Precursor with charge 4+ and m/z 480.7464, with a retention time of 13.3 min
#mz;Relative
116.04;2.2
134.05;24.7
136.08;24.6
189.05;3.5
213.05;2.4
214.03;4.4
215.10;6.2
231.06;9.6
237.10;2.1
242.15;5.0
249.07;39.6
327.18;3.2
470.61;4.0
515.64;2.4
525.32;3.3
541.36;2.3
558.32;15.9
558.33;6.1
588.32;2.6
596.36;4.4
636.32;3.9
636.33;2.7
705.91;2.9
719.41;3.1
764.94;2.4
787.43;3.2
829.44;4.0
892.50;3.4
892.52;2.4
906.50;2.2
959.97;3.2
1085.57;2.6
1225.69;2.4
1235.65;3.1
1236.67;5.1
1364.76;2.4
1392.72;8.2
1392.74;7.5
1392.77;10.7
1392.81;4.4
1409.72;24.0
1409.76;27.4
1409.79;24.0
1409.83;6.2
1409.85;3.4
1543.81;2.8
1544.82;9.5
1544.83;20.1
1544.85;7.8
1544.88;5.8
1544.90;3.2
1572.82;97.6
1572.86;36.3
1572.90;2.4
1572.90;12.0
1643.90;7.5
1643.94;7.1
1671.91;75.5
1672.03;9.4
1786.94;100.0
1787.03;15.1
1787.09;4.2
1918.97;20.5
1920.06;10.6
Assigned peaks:
m/z 134.05: y1 +D
m/z 249.07: y2 +D
m/z 327.18: b6^2
m/z 906.50: b8 +PR
m/z 1409.79: b13
m/z 1572.82: b14 +Y
m/z 1671.91: b15 +V
m/z 1786.94: b16 +D
m/z 231.06: y2-18
m/z 636.32: b6-17
m/z 1236.67: b11-17
m/z 1392.74: b13-17
m/z 1544.85: a14
m/z 215.10: int VD
m/z 136.08: immonium Y
Sequences that fit:
#1 RPGRGEPRFISVGYVDD, probability 0.90
Mods: none; Formula: C84H130N26O26; Theoretical neutral mass: 1918.9650 Da; Precursor error: -4.4 ppm; Share of listed intensity explained: 55%; Backbone bonds with an ion: 6 of 16; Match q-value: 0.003; Order taken from the database: R1-E6, P7-R8, F9-G13

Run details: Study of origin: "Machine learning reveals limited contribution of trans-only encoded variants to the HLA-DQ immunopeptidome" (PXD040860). The sample under study is from Homo sapiens. Recorded for this sample: run type: fraction series; strain: IHW09072; material: HLA-homozygous B lymphoblastoid cells; medium: RPMI with 15% fetal bovine serum and sodium pyruvate; extract: HLA-DQ-bound peptides (SPVL3 antibody affinity eluate); fraction: RP-HPLC fraction 21. Sample preparation did not include digestion with a protease. Mass spectrometer: TripleTOF 5600.